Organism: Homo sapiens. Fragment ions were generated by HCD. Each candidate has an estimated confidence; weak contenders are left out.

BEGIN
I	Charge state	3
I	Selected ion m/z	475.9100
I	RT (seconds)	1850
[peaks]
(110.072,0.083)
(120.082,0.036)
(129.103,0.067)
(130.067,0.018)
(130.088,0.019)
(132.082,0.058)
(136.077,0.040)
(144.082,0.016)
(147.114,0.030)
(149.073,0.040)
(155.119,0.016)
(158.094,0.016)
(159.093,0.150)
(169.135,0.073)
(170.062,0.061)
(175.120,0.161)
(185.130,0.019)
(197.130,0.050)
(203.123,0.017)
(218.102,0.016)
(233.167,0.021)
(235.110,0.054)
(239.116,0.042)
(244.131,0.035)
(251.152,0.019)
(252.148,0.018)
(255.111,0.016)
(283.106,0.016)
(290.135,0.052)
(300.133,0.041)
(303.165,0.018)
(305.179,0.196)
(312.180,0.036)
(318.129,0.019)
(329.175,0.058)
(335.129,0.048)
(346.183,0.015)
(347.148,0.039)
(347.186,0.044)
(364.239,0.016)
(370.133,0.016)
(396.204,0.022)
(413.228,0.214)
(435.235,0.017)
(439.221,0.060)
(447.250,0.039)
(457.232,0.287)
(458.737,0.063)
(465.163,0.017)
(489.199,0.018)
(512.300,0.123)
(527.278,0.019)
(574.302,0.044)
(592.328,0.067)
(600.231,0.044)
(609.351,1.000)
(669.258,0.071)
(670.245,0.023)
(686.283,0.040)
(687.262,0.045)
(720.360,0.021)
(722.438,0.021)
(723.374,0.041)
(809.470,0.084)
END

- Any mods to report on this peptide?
  No reportable modification.

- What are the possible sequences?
  1. WMNGQSLPVTHR [99%]

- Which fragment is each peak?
  110.072 -> imm(H); 158.094 -> y(1)-NH3; 159.093 -> imm(W); 169.135 -> int(PV-CO); 175.120 -> y(1); 197.130 -> int(PV); 239.116 -> int(TH); 290.135 -> a(2); 300.133 -> int(NGQ); 305.179 -> y(5)(2+); 312.180 -> y(2); 318.129 -> b(2); 396.204 -> y(3)-NH3; 413.228 -> y(3); 435.235 -> int(PVTH); 489.199 -> b(4); 512.300 -> y(4); 592.328 -> y(5)-NH3; 600.231 -> b(5)-NH3; 609.351 -> y(5); 686.283 -> b(6)-H2O; 687.262 -> b(6)-NH3; 722.438 -> y(6); 809.470 -> y(7)